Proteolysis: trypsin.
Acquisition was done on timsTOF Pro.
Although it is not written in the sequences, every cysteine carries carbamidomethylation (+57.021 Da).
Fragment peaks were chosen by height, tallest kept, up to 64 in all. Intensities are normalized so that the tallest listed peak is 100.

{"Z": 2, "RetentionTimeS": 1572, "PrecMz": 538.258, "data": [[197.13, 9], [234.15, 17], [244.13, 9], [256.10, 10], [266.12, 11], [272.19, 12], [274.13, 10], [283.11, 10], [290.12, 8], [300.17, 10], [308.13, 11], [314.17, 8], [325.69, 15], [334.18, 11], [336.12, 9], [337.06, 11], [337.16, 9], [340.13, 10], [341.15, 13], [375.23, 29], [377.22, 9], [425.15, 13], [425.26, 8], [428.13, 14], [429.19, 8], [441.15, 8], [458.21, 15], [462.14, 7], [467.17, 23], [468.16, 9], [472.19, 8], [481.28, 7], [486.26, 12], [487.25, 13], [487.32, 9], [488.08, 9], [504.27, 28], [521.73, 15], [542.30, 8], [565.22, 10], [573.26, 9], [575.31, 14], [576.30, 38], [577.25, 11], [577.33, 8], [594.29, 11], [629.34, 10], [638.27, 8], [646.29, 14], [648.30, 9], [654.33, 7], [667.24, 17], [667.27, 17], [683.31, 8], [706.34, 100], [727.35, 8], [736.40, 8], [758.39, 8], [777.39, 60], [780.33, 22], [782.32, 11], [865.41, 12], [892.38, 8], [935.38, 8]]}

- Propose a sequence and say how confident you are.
  * NPSAMAELDK | 99%

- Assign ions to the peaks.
  244.13 (y2-18), 290.12 (internal SAM), 314.17 (internal AEL), 375.23 (y3), 458.21 (internal PSAMA), 486.26 (y4-18), 504.27 (y4), 575.31 (y5), 706.34 (y6), 777.39 (y7)

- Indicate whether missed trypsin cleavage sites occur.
  Zero.

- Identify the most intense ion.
  The peak at m/z 706.34 belongs to y6, i.e. the last 6 residues (MAELDK), charge 1+.